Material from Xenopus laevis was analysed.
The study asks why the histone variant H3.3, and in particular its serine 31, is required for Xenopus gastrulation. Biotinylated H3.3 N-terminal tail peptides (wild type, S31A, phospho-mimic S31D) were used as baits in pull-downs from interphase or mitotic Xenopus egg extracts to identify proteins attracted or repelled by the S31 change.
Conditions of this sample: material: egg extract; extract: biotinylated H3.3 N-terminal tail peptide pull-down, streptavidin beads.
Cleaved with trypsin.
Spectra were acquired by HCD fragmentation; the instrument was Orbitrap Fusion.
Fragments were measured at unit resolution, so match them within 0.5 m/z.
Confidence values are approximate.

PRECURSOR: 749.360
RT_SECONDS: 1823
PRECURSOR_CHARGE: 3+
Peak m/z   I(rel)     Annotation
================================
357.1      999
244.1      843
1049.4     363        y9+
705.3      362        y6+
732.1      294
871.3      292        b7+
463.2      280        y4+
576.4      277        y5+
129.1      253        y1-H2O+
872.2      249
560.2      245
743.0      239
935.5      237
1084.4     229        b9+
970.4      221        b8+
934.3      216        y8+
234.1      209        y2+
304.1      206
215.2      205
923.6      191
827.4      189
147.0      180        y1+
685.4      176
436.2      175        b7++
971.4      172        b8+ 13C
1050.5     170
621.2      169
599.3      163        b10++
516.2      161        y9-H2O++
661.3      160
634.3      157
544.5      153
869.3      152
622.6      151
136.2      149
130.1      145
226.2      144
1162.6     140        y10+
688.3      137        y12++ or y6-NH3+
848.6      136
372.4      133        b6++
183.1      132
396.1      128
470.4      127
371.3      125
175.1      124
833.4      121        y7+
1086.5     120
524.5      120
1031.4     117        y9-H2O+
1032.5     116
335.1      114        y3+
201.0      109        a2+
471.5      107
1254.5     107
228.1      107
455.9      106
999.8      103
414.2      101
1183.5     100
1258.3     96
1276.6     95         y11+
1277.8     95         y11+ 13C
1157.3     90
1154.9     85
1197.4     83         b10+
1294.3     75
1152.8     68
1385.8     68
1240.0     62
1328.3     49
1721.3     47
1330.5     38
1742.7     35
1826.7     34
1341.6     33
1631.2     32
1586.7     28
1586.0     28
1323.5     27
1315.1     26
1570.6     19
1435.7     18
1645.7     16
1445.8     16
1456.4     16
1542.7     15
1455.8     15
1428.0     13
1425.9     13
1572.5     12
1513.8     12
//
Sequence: VEEHTM(+15.99)QVNIDTQELQTSK - secure
Modified residues: oxidation on M6
Molecular formula: C92H152N26O37S
Monoisotopic mass: 2245.0532 Da
Intensity explained: 35%
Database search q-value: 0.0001
Residues whose order the peaks leave open: V1-M6